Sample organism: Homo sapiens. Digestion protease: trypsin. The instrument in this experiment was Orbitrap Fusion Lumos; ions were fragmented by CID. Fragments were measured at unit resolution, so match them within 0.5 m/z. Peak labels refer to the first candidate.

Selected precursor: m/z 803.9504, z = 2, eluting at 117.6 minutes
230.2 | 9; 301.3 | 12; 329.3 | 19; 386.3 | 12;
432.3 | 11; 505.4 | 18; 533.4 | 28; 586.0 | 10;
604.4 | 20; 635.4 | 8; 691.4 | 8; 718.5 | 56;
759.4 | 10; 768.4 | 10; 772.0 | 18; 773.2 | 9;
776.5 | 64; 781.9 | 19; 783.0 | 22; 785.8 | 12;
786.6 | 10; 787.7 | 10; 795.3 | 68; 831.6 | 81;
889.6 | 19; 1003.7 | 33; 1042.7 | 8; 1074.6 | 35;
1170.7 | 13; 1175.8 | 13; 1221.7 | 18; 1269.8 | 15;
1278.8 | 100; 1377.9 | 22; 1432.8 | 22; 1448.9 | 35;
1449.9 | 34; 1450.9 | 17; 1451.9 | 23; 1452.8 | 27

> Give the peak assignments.
a1+ 301.3; b1+ 329.3; b2+ 386.3; a3+ 505.4; b3+ 533.4; b4+ 604.4; b10++ 635.4; b5+ 718.5; y6-NH3+ 759.4; y6+ 776.5; prec-H2O++ 795.3; b6+ 831.6; y7+ 889.6; y8+ 1003.7; b8+ 1042.7; y9+ 1074.6; b9+ 1170.7; y10+ 1221.7; b10+ 1269.8; y11+ 1278.8; b11+ 1432.8

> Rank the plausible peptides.
(tmt)-VGFANLPNQVYR, 99%